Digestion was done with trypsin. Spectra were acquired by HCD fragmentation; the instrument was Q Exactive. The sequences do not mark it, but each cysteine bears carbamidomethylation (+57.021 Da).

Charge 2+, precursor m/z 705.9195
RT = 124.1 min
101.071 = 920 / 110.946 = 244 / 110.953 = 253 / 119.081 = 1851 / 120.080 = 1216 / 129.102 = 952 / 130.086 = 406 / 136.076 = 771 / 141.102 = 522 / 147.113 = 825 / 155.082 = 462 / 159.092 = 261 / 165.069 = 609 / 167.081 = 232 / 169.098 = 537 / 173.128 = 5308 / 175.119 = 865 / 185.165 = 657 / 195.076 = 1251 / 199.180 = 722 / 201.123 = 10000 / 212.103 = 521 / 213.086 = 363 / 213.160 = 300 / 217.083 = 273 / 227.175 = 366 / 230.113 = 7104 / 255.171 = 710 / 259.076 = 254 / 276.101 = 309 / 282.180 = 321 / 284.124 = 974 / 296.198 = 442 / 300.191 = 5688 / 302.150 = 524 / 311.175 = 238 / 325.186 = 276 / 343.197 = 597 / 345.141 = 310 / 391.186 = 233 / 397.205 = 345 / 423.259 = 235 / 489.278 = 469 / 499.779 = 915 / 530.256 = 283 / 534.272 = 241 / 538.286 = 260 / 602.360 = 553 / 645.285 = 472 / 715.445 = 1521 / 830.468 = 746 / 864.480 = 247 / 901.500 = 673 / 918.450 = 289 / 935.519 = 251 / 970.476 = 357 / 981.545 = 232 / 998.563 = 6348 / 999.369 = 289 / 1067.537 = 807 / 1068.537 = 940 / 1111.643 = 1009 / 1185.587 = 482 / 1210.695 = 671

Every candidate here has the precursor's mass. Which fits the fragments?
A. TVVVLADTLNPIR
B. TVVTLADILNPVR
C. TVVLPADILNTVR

Chosen: C (TVVLPADILNTVR). Totals of matched b and y ions: 5 for A, 5 for B and 12 for C.

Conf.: secure, 99%
Peak identities: int PA-CO at 141.102, int PA at 169.098, a2+ at 173.128, y1+ at 175.119, int VL-CO at 185.165, int IL-CO at 199.180, b2+ at 201.123, int VL at 213.160, int IL at 227.175, b3-H2O+ at 282.180, int PAD at 284.124, b3+ at 300.191, int LPAD at 397.205, y4+ at 489.278, y9++ at 499.779, y5+ at 602.360, y6+ at 715.445, y7+ at 830.468, y8+ at 901.500, y9-NH3+ at 981.545, y9+ at 998.563, y10+ at 1111.643, y11+ at 1210.695